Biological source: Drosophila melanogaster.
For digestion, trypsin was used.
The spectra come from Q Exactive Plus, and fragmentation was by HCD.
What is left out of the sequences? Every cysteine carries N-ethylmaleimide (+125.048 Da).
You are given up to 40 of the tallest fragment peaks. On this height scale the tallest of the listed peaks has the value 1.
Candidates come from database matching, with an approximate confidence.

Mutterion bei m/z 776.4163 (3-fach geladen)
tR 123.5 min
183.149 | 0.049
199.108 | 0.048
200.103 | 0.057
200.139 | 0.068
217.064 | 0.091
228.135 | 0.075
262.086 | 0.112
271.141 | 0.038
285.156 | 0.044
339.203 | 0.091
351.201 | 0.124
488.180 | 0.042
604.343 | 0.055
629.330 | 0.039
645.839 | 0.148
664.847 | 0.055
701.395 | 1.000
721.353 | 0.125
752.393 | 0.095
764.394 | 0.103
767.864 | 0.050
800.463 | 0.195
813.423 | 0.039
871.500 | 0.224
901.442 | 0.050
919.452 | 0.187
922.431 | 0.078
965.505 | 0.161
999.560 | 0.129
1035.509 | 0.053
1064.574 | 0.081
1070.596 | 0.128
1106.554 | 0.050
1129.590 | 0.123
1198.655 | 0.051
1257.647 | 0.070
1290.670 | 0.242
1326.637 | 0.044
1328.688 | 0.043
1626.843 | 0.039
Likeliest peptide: KAEYTQPTPIQAQAVPTALSGR (0.90)
PTMs: none; Elemental formula: C102H167N29O33; Calculated monoisotopic mass: 2326.2281 Da; Error: -0.4 ppm; Explained intensity: 68%; Residues whose order the peaks leave open: K1-A2, E3-Q6, P7-T8, P9-I10, T17-R22
Assignments:
183.149 | 0.049 <unassigned>
199.108 | 0.048 <internal-PT>
200.103 | 0.057 <internal-QA>
200.139 | 0.068 <b2>
217.064 | 0.091 <unassigned>
228.135 | 0.075 <unassigned>
262.086 | 0.112 <unassigned>
271.141 | 0.038 <internal-AQA>
285.156 | 0.044 <unassigned>
339.203 | 0.091 <internal-PIQ>
351.201 | 0.124 <y7(2+)>
488.180 | 0.042 <unassigned>
604.343 | 0.055 <y6>
629.330 | 0.039 <b11(2+)>
645.839 | 0.148 <unassigned>
664.847 | 0.055 <b12(2+)>
701.395 | 1.000 <y7>
721.353 | 0.125 <b6>
752.393 | 0.095 <unassigned>
764.394 | 0.103 <b14(2+)>
767.864 | 0.050 <unassigned>
800.463 | 0.195 <y8>
813.423 | 0.039 <unassigned>
871.500 | 0.224 <y9>
901.442 | 0.050 <b8-18>
919.452 | 0.187 <b8>
922.431 | 0.078 <unassigned>
965.505 | 0.161 <unassigned>
999.560 | 0.129 <y10>
1035.509 | 0.053 <unassigned>
1064.574 | 0.081 <unassigned>
1070.596 | 0.128 <y11>
1106.554 | 0.050 <unassigned>
1129.590 | 0.123 <b10>
1198.655 | 0.051 <y12>
1257.647 | 0.070 <b11>
1290.670 | 0.242 <unassigned>
1326.637 | 0.044 <unassigned>
1328.688 | 0.043 <b12>
1626.843 | 0.039 <b15>
Probably mixed in: M(+15.99)NPEVNVTAYELR, charge 2, m/z 776.38; its peaks: b2 at 262.09, b4 at 488.18, y6 at 752.39, y8 at 965.51, y9 at 1064.57, y11 at 1290.67